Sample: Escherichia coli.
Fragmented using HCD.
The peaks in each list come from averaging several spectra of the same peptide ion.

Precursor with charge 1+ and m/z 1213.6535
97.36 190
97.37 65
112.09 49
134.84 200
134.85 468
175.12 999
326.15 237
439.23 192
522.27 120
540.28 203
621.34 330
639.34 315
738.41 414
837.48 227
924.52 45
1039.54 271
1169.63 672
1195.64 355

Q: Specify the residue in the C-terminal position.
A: Arginine, i.e. R.

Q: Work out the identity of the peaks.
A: 112.09 is imm. R-NH3 | 175.12 is y1 | 326.15 is b3 | 439.23 is b4 | 522.27 is b5-H2O | 540.28 is b5 | 621.34 is b6-H2O | 639.34 is b6 | 738.41 is b7 | 837.48 is b8 | 924.52 is b9 | 1039.54 is b10 | 1195.64 is precursor-H2O

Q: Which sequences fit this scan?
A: TSHITVVVSDR
P(correct): 0.99

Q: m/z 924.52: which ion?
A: Ion: b9. m/z: 924.52. Corresponds to the first 9 residues (TSHITVVVS), charge 1+.

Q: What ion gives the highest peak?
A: At m/z 175.12: y1, corresponding to the last residue (R), charge 1+.

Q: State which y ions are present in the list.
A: y1.